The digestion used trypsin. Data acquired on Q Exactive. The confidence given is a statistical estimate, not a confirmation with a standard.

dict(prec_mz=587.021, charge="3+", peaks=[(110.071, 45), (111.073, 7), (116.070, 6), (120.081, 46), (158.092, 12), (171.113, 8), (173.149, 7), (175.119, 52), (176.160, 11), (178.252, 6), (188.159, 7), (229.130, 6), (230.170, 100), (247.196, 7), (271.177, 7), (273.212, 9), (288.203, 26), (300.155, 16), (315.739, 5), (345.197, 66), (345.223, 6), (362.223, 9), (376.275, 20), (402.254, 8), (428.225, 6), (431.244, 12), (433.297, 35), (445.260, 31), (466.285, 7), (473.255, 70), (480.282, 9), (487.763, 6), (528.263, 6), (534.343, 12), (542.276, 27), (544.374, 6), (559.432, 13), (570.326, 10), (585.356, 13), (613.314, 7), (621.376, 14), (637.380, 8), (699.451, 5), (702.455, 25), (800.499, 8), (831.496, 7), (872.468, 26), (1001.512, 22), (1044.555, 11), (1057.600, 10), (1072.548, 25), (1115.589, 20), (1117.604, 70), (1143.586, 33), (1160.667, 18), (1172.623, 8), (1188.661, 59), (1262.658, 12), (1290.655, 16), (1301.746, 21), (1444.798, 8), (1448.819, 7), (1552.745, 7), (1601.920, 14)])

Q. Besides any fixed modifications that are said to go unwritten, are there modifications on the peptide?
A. Yes. Modification list: a TMT 6/10/11-plex tag on the N-terminus and a TMT 6/10/11-plex tag on K1.

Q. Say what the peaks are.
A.
ion	m/z
tag ion	230.17
b7	1188.66
y1	175.12
b2	702.46
b8	1301.75
a7	1160.67
a1	559.43
y1-NH3	158.09
y10	1057.60
b4^2+	480.28
y8	800.50
y11	1172.62
b3	831.50
y3	345.22
y2-NH3	229.13
y7	699.45

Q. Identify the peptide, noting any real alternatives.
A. (tmt)-K(tmt)DEQTGAIIVAR
How sure: very strong, 99%

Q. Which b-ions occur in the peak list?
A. b2, b3, b4, b7 and b8.

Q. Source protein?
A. MAGUK p55 subfamily member 7 (MPP7, Q5T2T1), residues 155 to 166.